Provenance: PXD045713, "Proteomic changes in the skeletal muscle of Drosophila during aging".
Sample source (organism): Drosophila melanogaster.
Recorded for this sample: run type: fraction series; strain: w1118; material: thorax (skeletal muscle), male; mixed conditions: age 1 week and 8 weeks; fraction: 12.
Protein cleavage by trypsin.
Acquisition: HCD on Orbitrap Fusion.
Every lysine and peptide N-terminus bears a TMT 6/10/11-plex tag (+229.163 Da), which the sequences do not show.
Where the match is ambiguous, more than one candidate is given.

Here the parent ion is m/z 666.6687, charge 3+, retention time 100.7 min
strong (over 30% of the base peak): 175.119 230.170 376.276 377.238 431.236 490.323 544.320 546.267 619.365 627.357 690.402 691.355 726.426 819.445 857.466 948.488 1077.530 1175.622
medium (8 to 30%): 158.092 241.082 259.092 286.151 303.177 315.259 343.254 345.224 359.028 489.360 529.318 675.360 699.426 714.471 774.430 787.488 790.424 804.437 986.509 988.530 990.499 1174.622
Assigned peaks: 158.092: y1-NH3 | 175.119: y1 | 230.170: cleaved tag | 241.082: int EE-H2O | 259.092: int EE | 286.151: y2-NH3 | 303.177: y2 | 377.238: b1 | 431.236: y3 | 490.323: b2 | 544.320: y4 | 619.365: b3 | 675.360: y5 | 690.402: b4 | 774.430: y6 | 819.445: b5 | 857.466: y7-CH4SO | 948.488: b6 | 986.509: y8-CH4SO | 1077.530: b7
Putative peptide: FLEAEEEM[+15.9949]VMLQQR
Estimated confidence: weak, 55%
Other contenders: FLEAEEEMVM[+15.9949]LQQR [weak, 40%]
The peaks do not settle the modification site.
Neutral mass: 1996.984 Da